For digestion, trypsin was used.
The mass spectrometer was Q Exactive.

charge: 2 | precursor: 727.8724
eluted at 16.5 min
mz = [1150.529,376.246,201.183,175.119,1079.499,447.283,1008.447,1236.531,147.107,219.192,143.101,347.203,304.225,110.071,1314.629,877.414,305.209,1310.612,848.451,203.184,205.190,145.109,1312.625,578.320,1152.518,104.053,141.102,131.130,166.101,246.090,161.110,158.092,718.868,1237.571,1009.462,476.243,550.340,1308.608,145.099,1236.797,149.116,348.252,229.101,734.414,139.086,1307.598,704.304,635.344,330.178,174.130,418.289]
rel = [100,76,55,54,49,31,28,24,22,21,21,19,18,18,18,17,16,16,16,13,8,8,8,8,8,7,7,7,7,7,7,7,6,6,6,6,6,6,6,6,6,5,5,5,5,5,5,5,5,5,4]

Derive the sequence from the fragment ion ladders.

Precursor neutral mass is 1453.730 Da (m/z 727.8724, charge state 2+).

The y-ion series, read from the C-terminus, with a start of 19.018 (water plus a proton):
y1 175.119: +156.101 = R
y3 347.203: +172.084 = possibly A + T
y4 476.243: +129.040 = E
y(n) 877.414: +401.171 = a gap of unknown composition
y(n) 1008.447: +131.033 = M
y(n) 1079.499: +71.052 = A
From the last y ion up to MH+: 375.24 = A with the terminal +304.21

b ladder (N-terminus first), start = proton (1.007):
b1 376.246: +375.239 = A with the terminal +304.21
b2 447.283: +71.037 = A
b3 578.320: +131.037 = M
b4 635.344: +57.024 = G
b5 734.414: +99.070 = V
b6 848.451: +114.037 = N

Between the cleavages of b 848.451 and y 476.243, by the precursor mass: 131.05 = M

Reading, N- to C-terminus: [+304.2054]-AAMGVNME(172.084 Da)R (unresolved stretches are given as masses).

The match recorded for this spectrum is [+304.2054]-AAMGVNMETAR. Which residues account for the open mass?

The gap of 172.084 is TA, calculated 172.085.
Whole peptide: calculated 1453.732 Da, measured 1453.730.

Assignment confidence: confident
Explained peaks:
immonium M: 104.053
y1-NH3: 158.092
y1: 175.119
internal NM: 246.090
whole tag: 305.209
y3-NH3: 330.178
y3: 347.203
a1: 348.252
b1: 376.246
b2: 447.283
y4: 476.243
a3: 550.340
b3: 578.320
b4: 635.344
y6-NH3: 704.304
precursor-H2O++: 718.868
b5: 734.414
b6: 848.451
y8: 877.414
y9: 1008.447
y10: 1079.499